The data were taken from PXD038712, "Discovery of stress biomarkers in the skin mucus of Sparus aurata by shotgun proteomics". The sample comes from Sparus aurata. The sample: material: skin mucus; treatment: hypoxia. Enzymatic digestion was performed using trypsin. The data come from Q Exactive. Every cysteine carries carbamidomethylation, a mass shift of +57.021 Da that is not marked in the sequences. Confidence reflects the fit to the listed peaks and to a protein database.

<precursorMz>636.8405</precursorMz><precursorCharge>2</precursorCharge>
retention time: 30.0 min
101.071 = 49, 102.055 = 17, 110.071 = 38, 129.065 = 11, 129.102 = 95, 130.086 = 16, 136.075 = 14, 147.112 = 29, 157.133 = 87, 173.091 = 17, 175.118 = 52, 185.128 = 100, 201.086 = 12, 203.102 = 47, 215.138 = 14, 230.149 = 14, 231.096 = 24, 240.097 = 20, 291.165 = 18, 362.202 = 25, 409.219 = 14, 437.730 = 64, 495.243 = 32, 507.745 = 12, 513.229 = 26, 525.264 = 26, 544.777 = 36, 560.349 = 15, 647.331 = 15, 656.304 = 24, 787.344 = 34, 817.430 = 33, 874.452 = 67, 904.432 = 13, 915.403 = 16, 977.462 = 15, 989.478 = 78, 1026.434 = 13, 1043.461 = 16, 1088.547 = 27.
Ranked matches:
1) ALVDGPCTGVKR 99%
Mods: only the fixed ones | Calculated mass: 1271.6656 Da | Mass error: +0.7 ppm | Bonds covered: 6 of 11 | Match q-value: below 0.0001 | Protein: Large ribosomal subunit protein eL14 (RPL14, A0A671UJY1) | Residues: 36-47 | Taxon: Sparus aurata | Observed mass: 1271.666 Da
Explained peaks: 157.133 [a2] | 175.118 [y1] | 185.128 [b2] | 409.219 [y7^2] | 437.730 [y8^2] | 495.243 [y9^2] | 544.777 [y10^2] | 560.349 [y5] | 817.430 [y7] | 874.452 [y8] | 989.478 [y9] | 1088.547 [y10]